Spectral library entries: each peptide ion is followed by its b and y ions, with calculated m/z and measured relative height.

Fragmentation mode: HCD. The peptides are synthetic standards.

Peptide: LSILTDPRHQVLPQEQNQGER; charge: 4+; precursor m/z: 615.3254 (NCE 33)
175.119:21.5% y1;
201.123:100.0% b2;
245.124:3.7% y4 2+;
314.207:12.7% b3;
361.183:47.8% y3;
427.292:4.3% b4;
489.242:28.6% y4;
543.252:28.9% y9 2+;
581.322:23.3% b10 2+;
603.284:82.8% y5;
619.339:6.9% b16 3+;
630.857:44.7% b11 2+;
643.366:14.2% b6;
687.399:22.8% b12 2+;
799.954:11.5% b14 2+;
860.386:42.7% y7;
864.476:12.0% b15 2+;
908.464:17.1% y15 2+;
988.444:7.3% y8;
1085.497:48.7% y9;
1373.790:6.8% b12

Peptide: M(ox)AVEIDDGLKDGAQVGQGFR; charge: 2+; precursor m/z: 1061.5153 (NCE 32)
175.119:20.5% y1;
219.080:63.3% b2;
318.148:84.9% b3;
379.209:20.9% y3;
447.191:53.2% b4;
507.267:9.7% y4;
560.275:11.0% b5;
564.289:59.6% y5;
581.802:6.9% y11 2+;
663.357:25.7% y6;
666.855:15.2% y13 2+;
724.368:17.8% y14 2+;
781.882:14.6% y15 2+;
790.329:7.2% b7;
791.416:29.9% y7;
838.424:29.0% y16 2+;
862.453:13.1% y8;
902.945:18.7% y17 2+;
919.474:100.0% y9;
952.479:23.0% y18 2+;
987.998:10.1% y19 2+;
1034.501:78.2% y10;
1162.596:54.2% y11;
1203.556:7.5% b11;
1275.680:8.8% y12;
1332.702:63.9% y13;
1447.729:29.2% y14;
1562.756:41.3% y15;
1675.840:14.9% y16;
1804.882:9.0% y17

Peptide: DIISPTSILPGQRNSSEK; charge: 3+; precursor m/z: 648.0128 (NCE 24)
147.113:1.0% y1;
229.118:30.6% b2;
342.202:13.6% b3;
429.234:10.3% b4;
501.752:2.4% y9 2+;
526.287:0.2% b5;
558.294:1.6% y10 2+;
614.836:1.8% y11 2+;
627.335:0.3% b6;
658.352:3.4% y12 2+;
708.876:4.4% y13 2+;
714.367:0.4% b7;
757.402:80.1% y14 2+;
800.918:100.0% y15 2+;
857.460:80.5% y16 2+;
1002.496:5.6% y9;
1115.580:1.5% y10

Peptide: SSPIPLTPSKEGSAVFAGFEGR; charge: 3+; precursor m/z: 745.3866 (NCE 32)
175.071:4.0% b2;
175.119:6.4% y1;
232.140:8.4% y2;
272.124:25.0% b3;
283.140:2.6% y5 2+;
385.208:12.3% b4;
392.193:4.4% y7 2+;
508.251:6.5% y4;
565.273:32.6% y5;
636.310:35.4% y6;
677.841:7.3% y13 2+;
721.357:6.3% y14 2+;
769.884:44.6% y15 2+;
783.378:40.6% y7;
820.407:31.8% y16 2+;
876.949:3.8% y17 2+;
882.447:21.4% y8;
925.476:100.0% y18 2+;
953.484:7.5% y9;
1040.516:7.8% y10;
1097.537:15.1% y11;
1226.580:13.6% y12;
1538.760:18.6% y15

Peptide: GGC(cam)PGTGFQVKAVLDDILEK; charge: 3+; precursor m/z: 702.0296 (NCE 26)
115.050:2.5% b2;
147.113:0.6% y1;
275.081:30.1% b3;
276.155:1.0% y2;
372.134:0.6% b4;
389.239:1.0% y3;
429.155:0.5% b5;
502.324:1.4% y4;
530.203:0.9% b6;
572.335:1.0% y10 2+;
580.779:0.3% b12 2+;
617.350:1.3% y5;
621.869:0.3% y11 2+;
630.314:0.5% b13 2+;
685.898:0.3% y12 2+;
686.856:0.2% b14 2+;
732.377:1.4% y6;
759.432:0.6% y13 2+;
787.943:4.3% y14 2+;
838.467:2.8% y15 2+;
845.461:2.5% y7;
866.978:6.4% y16 2+;
915.504:100.0% y17 2+;
944.530:1.1% y8;
961.420:0.3% b10;
995.519:0.4% y18 2+;
1015.567:1.5% y9;
1143.662:0.7% y10;
1242.730:0.1% y11

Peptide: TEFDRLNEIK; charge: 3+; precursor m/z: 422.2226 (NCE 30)
147.113:100.0% y1;
231.098:32.8% b2;
260.197:36.3% y2;
386.737:15.6% y6 2+;
389.239:4.4% y3;
444.251:17.1% y7 2+;
517.785:91.7% y8 2+;
582.306:32.1% y9 2+;
876.421:5.5% b7

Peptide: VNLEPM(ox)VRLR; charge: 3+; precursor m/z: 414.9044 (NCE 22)
175.119:1.2% y1;
214.119:22.6% b2;
327.203:2.8% b3;
394.234:76.4% y6 2+;
456.245:0.5% b4;
458.755:26.4% y7 2+;
515.297:100.0% y8 2+;
572.319:76.4% y9 2+

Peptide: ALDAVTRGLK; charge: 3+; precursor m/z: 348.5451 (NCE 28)
147.113:25.3% y1;
185.128:22.1% b2;
260.197:2.3% y2;
287.687:3.8% y5 2+;
300.155:9.3% b3;
317.218:5.4% y3;
337.221:36.3% y6 2+;
372.740:58.6% y7 2+;
430.253:100.0% y8 2+;
473.319:7.8% y4;
486.795:15.1% y9 2+;
574.367:90.3% y5;
673.436:60.2% y6;
744.473:17.8% y7;
859.500:13.2% y8

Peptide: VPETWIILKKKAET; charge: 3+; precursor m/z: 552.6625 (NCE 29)
120.066:46.4% y1;
197.128:10.4% b2;
249.108:0.7% y2;
288.671:0.7% y5 2+;
320.145:0.7% y3;
326.171:2.7% b3;
352.719:3.1% y6 2+;
409.261:4.0% y7 2+;
427.219:1.1% b4;
448.240:5.2% y4;
465.803:4.4% y8 2+;
522.345:5.5% y9 2+;
576.335:10.3% y5;
613.298:1.5% b5;
615.384:10.0% y10 2+;
665.908:37.0% y11 2+;
704.430:7.7% y6;
704.440:7.7% b12 2+;
726.382:3.0% b6;
730.430:51.9% y12 2+;
778.956:100.0% y13 2+;
817.514:11.2% y7;
839.466:0.6% b7;
930.598:6.8% y8;
1043.682:2.9% y9;
1229.762:1.3% y10;
1330.809:0.6% y11

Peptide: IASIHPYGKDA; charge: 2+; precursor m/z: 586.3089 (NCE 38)
185.128:50.8% b2;
205.082:21.8% y2;
272.160:37.7% b3;
333.177:15.9% y3;
390.198:28.4% y4;
394.190:11.5% y7 2+;
494.248:5.9% y9 2+;
522.303:18.4% b5;
529.767:5.1% y10 2+;
541.785:4.0% b10 2+;
553.262:20.2% y5;
650.314:100.0% y6;
787.373:11.0% y7;
987.489:20.9% y9;
1058.526:18.0% y10

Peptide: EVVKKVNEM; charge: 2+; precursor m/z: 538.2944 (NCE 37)
150.058:92.9% y1;
229.118:84.5% b2;
424.239:15.4% y7 2+;
473.773:16.3% y8 2+;
620.307:61.7% y5;
748.402:100.0% y6;
797.488:16.6% b7;
847.471:72.4% y7